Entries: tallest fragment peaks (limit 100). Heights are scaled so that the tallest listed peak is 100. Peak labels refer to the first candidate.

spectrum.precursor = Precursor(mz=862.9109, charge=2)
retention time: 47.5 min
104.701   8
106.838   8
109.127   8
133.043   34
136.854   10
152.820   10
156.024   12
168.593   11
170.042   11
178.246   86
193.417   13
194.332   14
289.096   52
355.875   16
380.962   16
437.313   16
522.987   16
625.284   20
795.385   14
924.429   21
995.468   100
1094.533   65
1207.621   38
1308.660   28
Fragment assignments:
625.284 y5
795.385 y7
924.429 y8
995.468 y9
1094.533 y10
1207.621 y11
1308.660 y12
289.096 b3
133.043 imm(C(cam))
Best match: GAC[+57.0215]QTLVAEAVEDSFK
Confidence: 99%
Formula: C73H117N19O27S | Calculated mass: 1723.8087 Da | Intensity explained: 59% | Cleavages seen: 8 of 15 | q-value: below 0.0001 | Neutral mass: 1723.807 Da

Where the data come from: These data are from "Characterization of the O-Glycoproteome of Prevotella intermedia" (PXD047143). Source organism: Prevotella intermedia ATCC 25611 = DSM 20706. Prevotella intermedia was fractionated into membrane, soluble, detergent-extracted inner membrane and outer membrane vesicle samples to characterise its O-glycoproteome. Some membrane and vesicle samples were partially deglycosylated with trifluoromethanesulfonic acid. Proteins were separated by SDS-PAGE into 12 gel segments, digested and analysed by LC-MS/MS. Recorded for this sample: strain: ATCC 25611. Digestion enzyme: trypsin. Note that the instrument was Orbitrap Fusion Lumos.